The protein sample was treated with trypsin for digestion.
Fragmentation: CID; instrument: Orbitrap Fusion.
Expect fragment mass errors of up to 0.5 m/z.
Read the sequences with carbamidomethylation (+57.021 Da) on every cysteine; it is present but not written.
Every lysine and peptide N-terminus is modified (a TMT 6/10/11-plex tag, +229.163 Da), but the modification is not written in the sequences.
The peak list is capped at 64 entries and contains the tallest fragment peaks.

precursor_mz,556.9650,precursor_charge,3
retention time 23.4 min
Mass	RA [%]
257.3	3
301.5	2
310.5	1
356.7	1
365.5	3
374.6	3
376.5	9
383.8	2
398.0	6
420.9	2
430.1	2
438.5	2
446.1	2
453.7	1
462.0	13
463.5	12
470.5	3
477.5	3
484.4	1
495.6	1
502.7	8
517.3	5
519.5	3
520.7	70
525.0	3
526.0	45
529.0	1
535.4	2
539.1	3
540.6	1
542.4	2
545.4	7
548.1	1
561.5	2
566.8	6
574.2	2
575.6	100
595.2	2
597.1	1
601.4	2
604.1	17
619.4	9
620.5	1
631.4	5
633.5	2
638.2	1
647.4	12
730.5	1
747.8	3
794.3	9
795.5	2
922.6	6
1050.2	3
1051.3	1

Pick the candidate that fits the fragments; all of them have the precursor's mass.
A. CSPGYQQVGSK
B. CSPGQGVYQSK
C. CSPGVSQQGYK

Choice A (CSPGYQQVGSK). Matched b and y ion counts: 17 for A, 8 for B and 10 for C.

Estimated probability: 0.99
Interpreted peaks: b8²⁺ = 575.6, b7²⁺ = 526.0, b9²⁺ = 604.1, b6²⁺ = 462.0, b10²⁺ = 647.4, y2 = 463.5, y1 = 376.5, y4 = 619.4, b5 = 794.3, b5²⁺ = 398.0, b6 = 922.6, b2 = 477.5, y5 = 747.8, y5²⁺ = 374.6, y5-H2O²⁺ = 365.5, y4-H2O = 601.4, y4 isotope = 620.5